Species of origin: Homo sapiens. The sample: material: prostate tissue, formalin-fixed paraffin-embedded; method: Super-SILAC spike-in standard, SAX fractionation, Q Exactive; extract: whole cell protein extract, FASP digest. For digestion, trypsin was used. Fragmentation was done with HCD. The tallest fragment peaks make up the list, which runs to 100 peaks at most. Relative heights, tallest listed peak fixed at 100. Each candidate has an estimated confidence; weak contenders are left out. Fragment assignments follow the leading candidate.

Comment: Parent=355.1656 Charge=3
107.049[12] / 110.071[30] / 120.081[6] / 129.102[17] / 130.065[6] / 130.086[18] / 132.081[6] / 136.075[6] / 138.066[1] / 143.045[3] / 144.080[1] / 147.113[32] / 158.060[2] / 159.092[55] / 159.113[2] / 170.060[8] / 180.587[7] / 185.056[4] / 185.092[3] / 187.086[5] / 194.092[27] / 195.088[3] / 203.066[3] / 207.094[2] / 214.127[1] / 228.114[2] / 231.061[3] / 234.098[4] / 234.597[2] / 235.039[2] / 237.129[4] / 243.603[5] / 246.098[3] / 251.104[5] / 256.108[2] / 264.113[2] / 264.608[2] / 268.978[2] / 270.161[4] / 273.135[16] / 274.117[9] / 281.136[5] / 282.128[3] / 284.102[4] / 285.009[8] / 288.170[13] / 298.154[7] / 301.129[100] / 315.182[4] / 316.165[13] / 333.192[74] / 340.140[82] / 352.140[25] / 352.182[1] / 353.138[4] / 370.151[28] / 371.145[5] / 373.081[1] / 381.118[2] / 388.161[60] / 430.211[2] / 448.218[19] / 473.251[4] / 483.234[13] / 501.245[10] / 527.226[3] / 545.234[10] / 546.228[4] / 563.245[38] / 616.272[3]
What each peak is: 147.113 y1 | 333.192 y2 | 448.218 y3 | 563.245 y4 | 282.128 y4^2 | 301.129 b2 | 388.161 b3 | 501.245 b4 | 616.272 b5 | 129.102 y1-H2O | 130.086 y1-NH3 | 315.182 y2-H2O | 316.165 y2-NH3 | 430.211 y3-H2O | 545.234 y4-H2O | 370.151 b3-H2O | 483.234 b4-H2O | 273.135 a2 | 473.251 a4 | 203.066 internal DD-CO | 231.061 internal DD | 251.104 internal YS | 110.071 Imm-H | 136.075 Imm-Y | 159.092 Imm-W
Proposed sequence: HYSLDDWK (firm, 99%)
Backbone bonds with an ion: 6 of 7
Protein: GMP reductase 1 (GMPR, P36959)
Taxon: Homo sapiens
Neutral mass: 1062.475 Da
Residues whose order the peaks leave open: H1-Y2